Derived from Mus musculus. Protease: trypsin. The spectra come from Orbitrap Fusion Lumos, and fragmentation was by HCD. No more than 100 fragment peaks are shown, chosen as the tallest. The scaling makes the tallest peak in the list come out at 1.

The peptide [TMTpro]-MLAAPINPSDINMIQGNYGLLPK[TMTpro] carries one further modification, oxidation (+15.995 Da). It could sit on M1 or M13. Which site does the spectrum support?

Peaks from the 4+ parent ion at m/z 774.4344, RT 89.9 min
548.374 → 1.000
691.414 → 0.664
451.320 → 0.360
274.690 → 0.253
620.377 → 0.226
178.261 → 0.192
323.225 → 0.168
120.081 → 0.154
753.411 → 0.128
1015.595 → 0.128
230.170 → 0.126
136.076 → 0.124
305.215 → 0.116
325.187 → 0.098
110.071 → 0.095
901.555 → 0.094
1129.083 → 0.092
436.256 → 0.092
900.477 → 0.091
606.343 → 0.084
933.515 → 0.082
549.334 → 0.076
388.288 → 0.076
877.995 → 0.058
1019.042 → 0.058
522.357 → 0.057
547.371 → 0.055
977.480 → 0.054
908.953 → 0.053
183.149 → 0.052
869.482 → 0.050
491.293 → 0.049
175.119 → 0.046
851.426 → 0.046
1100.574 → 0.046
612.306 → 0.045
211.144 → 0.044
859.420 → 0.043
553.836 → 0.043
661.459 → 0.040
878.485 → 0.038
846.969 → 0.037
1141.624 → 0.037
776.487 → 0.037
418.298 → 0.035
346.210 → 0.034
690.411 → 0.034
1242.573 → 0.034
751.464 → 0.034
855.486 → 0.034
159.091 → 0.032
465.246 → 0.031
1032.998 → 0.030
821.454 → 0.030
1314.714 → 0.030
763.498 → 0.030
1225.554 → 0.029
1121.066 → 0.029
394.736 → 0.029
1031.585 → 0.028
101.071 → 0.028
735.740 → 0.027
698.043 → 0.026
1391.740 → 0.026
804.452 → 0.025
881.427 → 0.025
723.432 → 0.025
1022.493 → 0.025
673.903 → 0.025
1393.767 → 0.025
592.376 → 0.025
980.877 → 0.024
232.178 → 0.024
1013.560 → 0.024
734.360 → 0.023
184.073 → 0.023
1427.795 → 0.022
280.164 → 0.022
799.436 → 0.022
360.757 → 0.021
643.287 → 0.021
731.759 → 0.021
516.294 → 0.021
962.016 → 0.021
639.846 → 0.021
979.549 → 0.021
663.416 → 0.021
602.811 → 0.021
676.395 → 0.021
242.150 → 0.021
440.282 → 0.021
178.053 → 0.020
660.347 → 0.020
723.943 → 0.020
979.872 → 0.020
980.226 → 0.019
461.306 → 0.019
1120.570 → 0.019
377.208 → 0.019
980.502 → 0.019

With the modification on M13 there is a fit to b(3) at 620.377, b(4) at 691.414 and b(7) at 1015.595; with it on M1 there is not. The modification is located at M13, i.e. [TMTpro]-MLAAPINPSDINM[Oxidation]IQGNYGLLPK[TMTpro].

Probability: 0.90
Assigned peaks: 451.320 y(1) +K[TMTpro], 548.374 y(2) +P, 274.690 y(2)²⁺, 661.459 y(3) +L, 436.256 b(1) +[TMTpro]-M, 620.377 b(3) +LA, 691.414 b(4) +A, 901.555 b(6) +PI, 1015.595 b(7) +N, 1314.714 b(10) +PSD, 1427.795 b(11) +I, 592.376 a(3), 663.416 a(4), 183.149 internal PI-CO, 211.144 internal PI, 242.150 internal IQ, 325.187 internal PIN, 101.071 Q immonium, 136.076 Y immonium, 305.215 intact tag